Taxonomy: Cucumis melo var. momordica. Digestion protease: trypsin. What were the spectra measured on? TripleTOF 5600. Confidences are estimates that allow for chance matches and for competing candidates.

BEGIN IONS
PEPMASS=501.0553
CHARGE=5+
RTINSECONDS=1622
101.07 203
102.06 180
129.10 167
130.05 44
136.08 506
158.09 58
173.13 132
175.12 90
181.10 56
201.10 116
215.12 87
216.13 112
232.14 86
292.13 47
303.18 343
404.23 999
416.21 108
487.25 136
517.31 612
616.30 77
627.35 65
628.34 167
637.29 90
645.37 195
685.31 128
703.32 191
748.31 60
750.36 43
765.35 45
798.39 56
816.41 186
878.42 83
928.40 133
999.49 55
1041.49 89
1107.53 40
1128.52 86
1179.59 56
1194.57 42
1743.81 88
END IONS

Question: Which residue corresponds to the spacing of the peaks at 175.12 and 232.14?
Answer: Observed 57.02, residue mass 57.02, matched to glycine (G).

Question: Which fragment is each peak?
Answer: 175.12 y1 +R; 232.14 y2 +G; 303.18 y3 +A; 404.23 y4 +T; 517.31 y5 +I; 645.37 y6 +Q; 1179.59 y10; 216.13 b2 +SK; 416.21 b4 +AE; 487.25 b5 +A; 616.30 b6 +E; 703.32 b7 +S; 816.41 b8 +L; 1107.53 b10 +YQ; 1194.57 b11 +S; 1743.81 b15; 158.09 y1-NH3; 627.35 y6-H2O; 628.34 y6-NH3; 999.49 y17-NH3++; 685.31 b7-H2O; 798.39 b8-H2O; 292.13 int YQ; 101.07 Q immonium; 102.06 E immonium; 136.08 Y immonium

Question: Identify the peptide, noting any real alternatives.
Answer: SKAEAESLYQSKYEELQITAGR [99%]

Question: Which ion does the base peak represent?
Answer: What appears at m/z 404.23 is y4, namely the last 4 residues (TAGR), charge 1+.

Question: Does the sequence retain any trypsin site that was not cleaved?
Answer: The count is 2, after K2 and K12.

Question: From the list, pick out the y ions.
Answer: y1, y2, y3, y4, y5, y6 and y10.